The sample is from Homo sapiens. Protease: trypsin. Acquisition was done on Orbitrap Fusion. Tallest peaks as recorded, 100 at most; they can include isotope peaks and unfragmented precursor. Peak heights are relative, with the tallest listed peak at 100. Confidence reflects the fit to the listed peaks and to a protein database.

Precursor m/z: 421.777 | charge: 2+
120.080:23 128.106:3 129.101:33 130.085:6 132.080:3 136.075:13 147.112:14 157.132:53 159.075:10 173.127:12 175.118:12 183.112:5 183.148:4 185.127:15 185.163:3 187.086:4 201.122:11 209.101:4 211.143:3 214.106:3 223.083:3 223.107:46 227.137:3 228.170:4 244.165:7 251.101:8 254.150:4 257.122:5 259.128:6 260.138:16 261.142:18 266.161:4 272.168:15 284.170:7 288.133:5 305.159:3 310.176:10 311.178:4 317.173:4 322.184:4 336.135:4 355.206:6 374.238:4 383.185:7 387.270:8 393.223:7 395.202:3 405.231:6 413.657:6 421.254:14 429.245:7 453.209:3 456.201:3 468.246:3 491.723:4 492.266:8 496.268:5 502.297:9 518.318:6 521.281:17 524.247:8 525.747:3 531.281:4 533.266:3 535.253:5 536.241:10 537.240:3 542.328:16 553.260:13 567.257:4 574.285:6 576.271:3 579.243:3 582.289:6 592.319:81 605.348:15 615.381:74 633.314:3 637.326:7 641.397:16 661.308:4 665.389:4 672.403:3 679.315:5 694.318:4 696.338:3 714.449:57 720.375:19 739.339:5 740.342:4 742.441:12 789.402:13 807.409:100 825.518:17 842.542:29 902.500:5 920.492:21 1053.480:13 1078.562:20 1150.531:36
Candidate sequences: {"KVLQQVK": "65%"}
Identified fragments: 129.101 y1-H2O, 130.085 y1-NH3, 147.112 y1, 211.143 b2-NH3, 228.170 b2, 374.238 y3, 502.297 y4, 615.381 y5, 714.449 y6, 842.542 prec